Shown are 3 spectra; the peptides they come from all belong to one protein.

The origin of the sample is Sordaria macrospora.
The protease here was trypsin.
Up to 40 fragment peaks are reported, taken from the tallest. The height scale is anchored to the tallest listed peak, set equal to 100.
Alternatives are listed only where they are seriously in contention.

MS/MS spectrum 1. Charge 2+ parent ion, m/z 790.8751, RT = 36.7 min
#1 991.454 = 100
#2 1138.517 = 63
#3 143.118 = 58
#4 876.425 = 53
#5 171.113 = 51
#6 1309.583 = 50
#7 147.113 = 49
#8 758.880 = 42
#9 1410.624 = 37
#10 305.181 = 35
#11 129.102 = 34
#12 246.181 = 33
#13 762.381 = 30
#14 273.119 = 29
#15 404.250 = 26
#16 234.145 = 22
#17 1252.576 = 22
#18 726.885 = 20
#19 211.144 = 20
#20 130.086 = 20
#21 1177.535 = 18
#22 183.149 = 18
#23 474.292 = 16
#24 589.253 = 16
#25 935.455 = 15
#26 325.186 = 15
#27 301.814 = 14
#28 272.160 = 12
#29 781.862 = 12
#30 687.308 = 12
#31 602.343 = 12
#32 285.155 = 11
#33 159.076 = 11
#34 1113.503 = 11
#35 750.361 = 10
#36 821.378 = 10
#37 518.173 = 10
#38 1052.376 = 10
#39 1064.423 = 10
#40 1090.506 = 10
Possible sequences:
1) AVTGNFDNC(+57.02)QDIVK 99%
Fragment annotation: y1-H2O (129.10), y1-NH3 (130.09), a2 (143.12), y1 (147.11), internal-TG (159.08), b2 (171.11), y2 (246.18), b3 (272.16), internal-TGN (273.12), y4 (474.29), b7-H2O (687.31), y6 (762.38), precursor-H2O^2+ (781.86), y7 (876.43), y8 (991.45), y9 (1138.52), y11 (1309.58), y12 (1410.62)

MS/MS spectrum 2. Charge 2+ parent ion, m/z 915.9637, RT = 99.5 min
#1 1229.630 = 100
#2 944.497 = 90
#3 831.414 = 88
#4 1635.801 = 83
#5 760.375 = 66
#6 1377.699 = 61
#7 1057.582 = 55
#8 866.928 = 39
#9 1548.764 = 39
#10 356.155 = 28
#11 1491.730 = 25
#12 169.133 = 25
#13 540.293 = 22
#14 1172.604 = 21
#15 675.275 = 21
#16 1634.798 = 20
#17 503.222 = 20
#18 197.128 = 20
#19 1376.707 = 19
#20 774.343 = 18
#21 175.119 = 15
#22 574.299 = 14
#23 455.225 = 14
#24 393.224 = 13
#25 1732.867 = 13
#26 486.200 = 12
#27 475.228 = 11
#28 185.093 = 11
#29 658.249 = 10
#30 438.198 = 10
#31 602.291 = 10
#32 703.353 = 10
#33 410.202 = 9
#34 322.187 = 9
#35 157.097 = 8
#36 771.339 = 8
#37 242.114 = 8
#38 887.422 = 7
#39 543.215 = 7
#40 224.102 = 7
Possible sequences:
1) VPSGNFGDILAGYFAFR 99%
Fragment annotation: internal-PS-CO (157.10), a2 (169.13), y1 (175.12), internal-PS (185.09), b2 (197.13), internal-PSG-H2O (224.10), internal-PSG (242.11), y2 (322.19), internal-PSGN (356.16), y3 (393.22), b5-NH3 (438.20), b5 (455.23), internal-PSGNF (503.22), y4 (540.29), a6 (574.30), b6 (602.29), y5 (703.35), y6 (760.38), b8 (774.34), y7 (831.41), b9 (887.42), y8 (944.50), y9 (1057.58), y10 (1172.60), y11 (1229.63), y12 (1376.71), b15-H2O (1491.73), y15 (1634.80)

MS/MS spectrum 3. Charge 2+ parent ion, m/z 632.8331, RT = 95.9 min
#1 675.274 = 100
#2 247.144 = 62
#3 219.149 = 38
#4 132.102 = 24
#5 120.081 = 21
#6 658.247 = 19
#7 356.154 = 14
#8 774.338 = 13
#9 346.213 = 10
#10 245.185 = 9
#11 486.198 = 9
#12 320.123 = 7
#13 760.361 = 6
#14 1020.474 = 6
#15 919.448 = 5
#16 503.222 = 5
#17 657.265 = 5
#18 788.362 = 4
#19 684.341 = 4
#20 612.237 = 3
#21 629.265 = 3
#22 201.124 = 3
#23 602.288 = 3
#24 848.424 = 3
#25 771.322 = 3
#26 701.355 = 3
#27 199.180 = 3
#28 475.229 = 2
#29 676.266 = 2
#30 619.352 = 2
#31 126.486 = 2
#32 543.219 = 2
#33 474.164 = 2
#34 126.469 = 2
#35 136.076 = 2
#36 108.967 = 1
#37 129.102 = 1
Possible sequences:
1) FVVPSGNFGDIL 99%
Fragment annotation: immonium F (120.08), y1 (132.10), a2 (219.15), y2 (245.19), b2 (247.14), internal-FGD (320.12), b3 (346.21), internal-PSGN (356.15), internal-PSGNF (503.22), b7-NH3 (684.34), b7 (701.36), b8 (848.42), y9 (919.45), b10 (1020.47)

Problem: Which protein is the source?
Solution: Threonine synthase (SMACR_08873, A0A8S8ZFR0).

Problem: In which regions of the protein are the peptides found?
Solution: AVTGNFDNCQDIVK (218-231), FVVPSGNFGDIL (285-296), VPSGNFGDILAGYFAFR (287-303).

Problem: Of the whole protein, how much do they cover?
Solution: 33 of the 554 residues, or 6%.